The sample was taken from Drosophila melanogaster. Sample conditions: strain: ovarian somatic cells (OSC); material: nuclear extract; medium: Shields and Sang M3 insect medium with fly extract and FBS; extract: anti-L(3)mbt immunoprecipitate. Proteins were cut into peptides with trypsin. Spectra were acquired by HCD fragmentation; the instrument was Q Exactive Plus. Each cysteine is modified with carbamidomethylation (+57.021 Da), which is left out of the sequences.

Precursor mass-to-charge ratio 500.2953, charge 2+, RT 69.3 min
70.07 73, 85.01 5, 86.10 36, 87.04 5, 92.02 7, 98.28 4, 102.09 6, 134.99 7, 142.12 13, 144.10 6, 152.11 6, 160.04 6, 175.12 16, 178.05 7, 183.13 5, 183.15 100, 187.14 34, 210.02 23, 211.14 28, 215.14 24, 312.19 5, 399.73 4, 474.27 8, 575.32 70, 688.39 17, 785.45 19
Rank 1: LTPITAVER
Est. probability: 99%
PTMs: none
Share of listed intensity explained: 80%
Backbone bonds with an ion: 5 of 8
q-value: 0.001
Protein: EG:100G10.6 protein (Lint-O, O76866)
Location: 358-366
Order taken from the database: L1-T2, A6-E8
Labelled peaks:
imm(P) 70.07
imm(L/I) 86.10
y1 175.12
internal-PI-CO 183.15
a2 187.14
internal-PI 211.14
b2 215.14
b3 312.19
y4 474.27
y5 575.32
y6 688.39
y7 785.45